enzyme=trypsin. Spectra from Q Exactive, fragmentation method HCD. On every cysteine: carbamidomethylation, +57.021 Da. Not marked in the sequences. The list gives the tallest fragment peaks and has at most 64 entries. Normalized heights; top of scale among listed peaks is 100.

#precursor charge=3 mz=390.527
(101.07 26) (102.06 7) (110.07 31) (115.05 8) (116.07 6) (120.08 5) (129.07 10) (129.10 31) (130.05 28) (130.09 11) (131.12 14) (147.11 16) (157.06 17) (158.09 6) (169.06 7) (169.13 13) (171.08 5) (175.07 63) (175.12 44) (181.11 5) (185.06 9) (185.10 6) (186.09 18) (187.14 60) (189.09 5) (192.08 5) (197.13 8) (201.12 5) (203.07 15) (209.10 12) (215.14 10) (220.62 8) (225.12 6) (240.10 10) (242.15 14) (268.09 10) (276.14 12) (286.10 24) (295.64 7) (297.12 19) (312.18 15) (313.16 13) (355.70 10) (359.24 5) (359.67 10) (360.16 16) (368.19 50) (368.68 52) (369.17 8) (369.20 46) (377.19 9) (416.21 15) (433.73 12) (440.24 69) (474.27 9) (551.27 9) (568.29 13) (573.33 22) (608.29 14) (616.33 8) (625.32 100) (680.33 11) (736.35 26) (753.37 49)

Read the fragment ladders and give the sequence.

At charge 3+, a precursor m/z of 390.527 gives a neutral mass of 1168.559 Da.

y ladder as read from the C-terminus, with water plus a proton (19.018) as the base:
y1 175.12: +156.10 = R
y2 312.18: +137.06 = H
y3 369.20: +57.02 = G
y4 440.24: +71.04 = A
y5 568.29: +128.05 = Q
y6 625.32: +57.03 = G
y7 753.37: +128.05 = Q
Gap between the last y ion and the whole peptide (MH+): 416.20 = a gap, not read here

That gives [416.20]QGQAGHR; these steps do not settle the rest.

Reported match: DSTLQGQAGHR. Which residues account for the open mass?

DSTL weighs 416.191, for the gap of 416.20.
Peptide mass: 1168.558 Da (calculated).

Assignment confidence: high
Peak identities: 101.07 is immonium Q; 110.07 is immonium H; 129.07 is int. AG; 158.09 is y1-NH3; 171.08 is int. ST-H2O; 175.07 is a2; 175.12 is y1; 185.06 is b2-H2O; 185.10 is y3^2; 186.09 is int. QG; 187.14 is int. TL-CO; 189.09 is int. ST; 197.13 is int. TL-H2O; 203.07 is b2; 215.14 is int. TL; 220.62 is y4^2; 242.15 is int. LQ; 276.14 is y5-NH3^2; 286.10 is b3-H2O; 312.18 is y2; 313.16 is y6^2; 368.68 is y7-NH3^2; 369.20 is y3; 377.19 is y7^2; 433.73 is y8^2; 440.24 is y4; 551.27 is y5-NH3; 568.29 is y5; 608.29 is y6-NH3; 625.32 is y6; 736.35 is y7-NH3; 753.37 is y7